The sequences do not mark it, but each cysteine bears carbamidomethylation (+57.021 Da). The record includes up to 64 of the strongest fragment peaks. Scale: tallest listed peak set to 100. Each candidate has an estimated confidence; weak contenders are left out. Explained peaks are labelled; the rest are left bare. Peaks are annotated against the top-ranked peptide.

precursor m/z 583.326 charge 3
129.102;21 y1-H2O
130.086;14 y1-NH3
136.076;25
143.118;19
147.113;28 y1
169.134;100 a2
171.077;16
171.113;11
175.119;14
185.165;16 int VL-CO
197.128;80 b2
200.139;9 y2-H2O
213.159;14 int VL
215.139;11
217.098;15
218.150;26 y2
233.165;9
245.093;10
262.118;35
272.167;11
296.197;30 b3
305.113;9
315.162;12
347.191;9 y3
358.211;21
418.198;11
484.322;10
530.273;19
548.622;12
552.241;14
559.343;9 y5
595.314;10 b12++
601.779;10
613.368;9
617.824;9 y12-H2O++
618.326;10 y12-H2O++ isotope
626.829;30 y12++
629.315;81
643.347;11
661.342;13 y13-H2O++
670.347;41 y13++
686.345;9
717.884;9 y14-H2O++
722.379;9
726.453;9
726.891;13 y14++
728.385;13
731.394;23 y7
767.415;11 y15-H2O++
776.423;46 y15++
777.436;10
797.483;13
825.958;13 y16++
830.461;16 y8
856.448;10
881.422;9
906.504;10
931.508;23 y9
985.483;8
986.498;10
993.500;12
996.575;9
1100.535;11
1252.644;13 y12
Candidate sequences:
1. PVVLSPSHTVGDVLEAK 0.99
Formula: C78H130N20O25
Calculated monoisotopic mass: 1746.9516 Da
Explained intensity: 54%
Bond coverage: 12 of 16
Protein match: Inosine-5'-monophosphate dehydrogenase 1 (IMPDH1, P20839)
Protein positions: 118-134
Protein's organism: Homo sapiens

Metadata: Origin (species): Homo sapiens. The sample: run type: fraction series; strain: MHCC97H; material: cells; health: hepatocellular carcinoma; method: Q Exactive, data-dependent LC-MS/MS; fraction: fraction 10. Fragmentation = HCD.